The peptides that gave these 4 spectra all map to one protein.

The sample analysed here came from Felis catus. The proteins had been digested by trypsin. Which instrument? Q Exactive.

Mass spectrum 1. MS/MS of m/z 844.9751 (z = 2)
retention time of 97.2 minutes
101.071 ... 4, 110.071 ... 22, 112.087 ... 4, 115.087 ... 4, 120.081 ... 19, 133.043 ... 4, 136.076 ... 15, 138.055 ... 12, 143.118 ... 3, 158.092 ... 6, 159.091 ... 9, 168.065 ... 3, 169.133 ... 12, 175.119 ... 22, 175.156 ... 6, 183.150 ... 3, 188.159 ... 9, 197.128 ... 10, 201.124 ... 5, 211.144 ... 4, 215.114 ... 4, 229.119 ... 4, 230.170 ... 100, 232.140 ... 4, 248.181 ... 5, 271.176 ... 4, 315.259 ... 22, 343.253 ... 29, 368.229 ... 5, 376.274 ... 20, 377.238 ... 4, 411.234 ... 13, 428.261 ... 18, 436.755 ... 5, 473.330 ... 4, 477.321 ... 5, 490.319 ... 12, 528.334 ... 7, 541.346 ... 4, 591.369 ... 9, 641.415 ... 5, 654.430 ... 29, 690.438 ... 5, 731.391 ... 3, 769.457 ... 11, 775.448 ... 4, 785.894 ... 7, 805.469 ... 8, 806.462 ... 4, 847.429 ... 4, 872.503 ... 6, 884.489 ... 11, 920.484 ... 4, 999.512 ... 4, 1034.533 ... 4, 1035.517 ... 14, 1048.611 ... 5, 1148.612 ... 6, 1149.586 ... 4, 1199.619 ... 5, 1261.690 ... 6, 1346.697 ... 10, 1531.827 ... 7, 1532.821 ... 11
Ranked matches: {"(tmt)-IFTVDN(deam)DLLPVGR": "99%"}
Annotation:
175.119 y1
232.140 y2
428.261 y4
541.346 y5
654.430 y6
769.457 y7
884.489 y8
999.512 y9
1199.619 y11
1346.697 y12
343.253 b1
490.319 b2
591.369 b3
690.438 b4
805.469 b5
920.484 b6
1035.517 b7
1148.612 b8
1261.690 b9
158.092 y1-17
215.114 y2-17
411.234 y4-17
315.259 a1
169.133 int PV-28
183.150 int LP-28
197.128 int PV
201.124 int TV
211.144 int LP
229.119 int DL
112.087 R-17 immonium
120.081 F immonium
230.170 cleaved tag

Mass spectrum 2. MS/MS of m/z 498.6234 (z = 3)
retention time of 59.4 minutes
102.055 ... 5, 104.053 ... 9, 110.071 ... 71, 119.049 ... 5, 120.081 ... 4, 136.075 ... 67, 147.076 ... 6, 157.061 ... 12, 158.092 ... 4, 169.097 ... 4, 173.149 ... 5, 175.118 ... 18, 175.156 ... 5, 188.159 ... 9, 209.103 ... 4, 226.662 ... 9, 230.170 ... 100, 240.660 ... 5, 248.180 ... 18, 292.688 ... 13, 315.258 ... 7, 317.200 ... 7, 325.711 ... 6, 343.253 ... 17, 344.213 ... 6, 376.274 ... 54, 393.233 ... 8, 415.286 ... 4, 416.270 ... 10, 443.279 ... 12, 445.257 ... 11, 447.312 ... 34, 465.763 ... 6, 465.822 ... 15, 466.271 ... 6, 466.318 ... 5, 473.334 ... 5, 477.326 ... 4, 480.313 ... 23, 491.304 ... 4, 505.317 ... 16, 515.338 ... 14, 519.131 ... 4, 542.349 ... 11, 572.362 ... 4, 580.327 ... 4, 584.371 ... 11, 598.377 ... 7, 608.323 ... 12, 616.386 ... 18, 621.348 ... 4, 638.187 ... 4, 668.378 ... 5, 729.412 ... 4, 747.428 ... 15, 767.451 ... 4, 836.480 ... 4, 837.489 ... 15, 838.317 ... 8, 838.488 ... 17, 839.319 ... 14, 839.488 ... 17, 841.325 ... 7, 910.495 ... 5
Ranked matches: {"(tmt)-SVVTMYHAK(tmt)": "99%"}
Annotation:
376.274 y1
447.312 y2
584.371 y3
292.688 y3(2+)
317.200 b1
416.270 b2
515.338 b3
616.386 b4
747.428 b5
910.495 b6
580.327 y8-18(2+)
598.377 b4-18
729.412 b5-18
209.103 int HA
104.053 M immonium
110.071 H immonium
136.075 Y immonium
230.170 cleaved tag

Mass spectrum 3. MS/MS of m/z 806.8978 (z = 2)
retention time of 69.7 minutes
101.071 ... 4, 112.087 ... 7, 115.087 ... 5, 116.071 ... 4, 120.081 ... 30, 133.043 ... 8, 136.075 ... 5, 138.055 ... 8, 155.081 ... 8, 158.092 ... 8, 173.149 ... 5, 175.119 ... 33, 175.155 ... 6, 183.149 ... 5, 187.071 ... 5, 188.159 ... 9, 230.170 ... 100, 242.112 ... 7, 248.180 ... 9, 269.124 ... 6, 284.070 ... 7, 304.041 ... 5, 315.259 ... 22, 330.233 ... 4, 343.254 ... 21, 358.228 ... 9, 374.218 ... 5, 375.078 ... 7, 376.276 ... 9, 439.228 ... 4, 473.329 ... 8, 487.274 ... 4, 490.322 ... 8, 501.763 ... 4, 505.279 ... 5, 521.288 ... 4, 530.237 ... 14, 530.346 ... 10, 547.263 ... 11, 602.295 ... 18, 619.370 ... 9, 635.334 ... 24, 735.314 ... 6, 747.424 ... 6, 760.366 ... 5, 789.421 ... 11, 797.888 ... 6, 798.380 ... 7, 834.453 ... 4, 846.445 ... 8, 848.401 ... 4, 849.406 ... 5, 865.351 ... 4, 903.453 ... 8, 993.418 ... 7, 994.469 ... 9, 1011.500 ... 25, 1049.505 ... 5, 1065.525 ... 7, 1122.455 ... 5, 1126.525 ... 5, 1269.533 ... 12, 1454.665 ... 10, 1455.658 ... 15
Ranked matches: {"(tmt)-QEN(deam)SAFAAFQNR": "95%"}
Annotation:
175.119 y1
1011.500 y9
1126.525 y10
358.228 b1
487.274 b2
602.295 b3
760.366 b5
1049.505 b8
158.092 y1-17
547.263 y4-17
994.469 y9-17
330.233 a1
797.888 precursor-18(2+)
798.380 precursor-17(2+)
101.071 Q immonium
112.087 R-17 immonium
120.081 F immonium
230.170 cleaved tag
Another precursor seems to contribute: (tmt)-IFEQSC(cam)APGSMR, 2+, precursor 806.39. Ions: b2 490.322, b4 747.424, b5 834.453, y9 993.418, b7 1065.525, y11 1269.533

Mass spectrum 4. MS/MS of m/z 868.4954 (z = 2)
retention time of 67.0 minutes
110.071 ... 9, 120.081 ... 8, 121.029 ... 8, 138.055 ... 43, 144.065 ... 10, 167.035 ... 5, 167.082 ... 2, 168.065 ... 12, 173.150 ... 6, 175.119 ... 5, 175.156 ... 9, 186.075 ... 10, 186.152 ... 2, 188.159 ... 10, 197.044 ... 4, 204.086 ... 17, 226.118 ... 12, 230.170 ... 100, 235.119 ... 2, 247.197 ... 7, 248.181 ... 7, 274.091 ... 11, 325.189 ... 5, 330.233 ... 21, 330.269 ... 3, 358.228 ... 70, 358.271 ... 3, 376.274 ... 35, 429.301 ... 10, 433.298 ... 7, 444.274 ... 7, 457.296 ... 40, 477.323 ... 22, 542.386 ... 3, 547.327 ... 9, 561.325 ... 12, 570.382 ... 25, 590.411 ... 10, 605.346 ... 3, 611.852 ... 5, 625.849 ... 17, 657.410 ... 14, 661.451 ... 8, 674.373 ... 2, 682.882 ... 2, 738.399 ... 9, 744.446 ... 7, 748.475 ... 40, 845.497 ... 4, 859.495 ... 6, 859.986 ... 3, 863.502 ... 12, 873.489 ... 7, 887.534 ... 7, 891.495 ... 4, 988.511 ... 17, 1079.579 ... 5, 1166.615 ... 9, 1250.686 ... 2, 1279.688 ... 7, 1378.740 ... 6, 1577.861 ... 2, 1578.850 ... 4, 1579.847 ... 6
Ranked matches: {"(tmt)-QVLSSEN(deam)SALTK(tmt)": "99%"}
Annotation:
376.274 y1
477.323 y2
590.411 y3
661.451 y4
748.475 y5
863.502 y6
1079.579 y8
1166.615 y9
1279.688 y10
1378.740 y11
358.228 b1
457.296 b2
570.382 b3
657.410 b4
744.446 b5
873.489 b6
988.511 b7
845.497 y6-18
330.233 a1
429.301 a2
542.386 a3
859.495 precursor-18(2+)
859.986 precursor-17(2+)
230.170 cleaved tag

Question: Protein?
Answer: Complement C3 (C3, A0ABI8ASK7).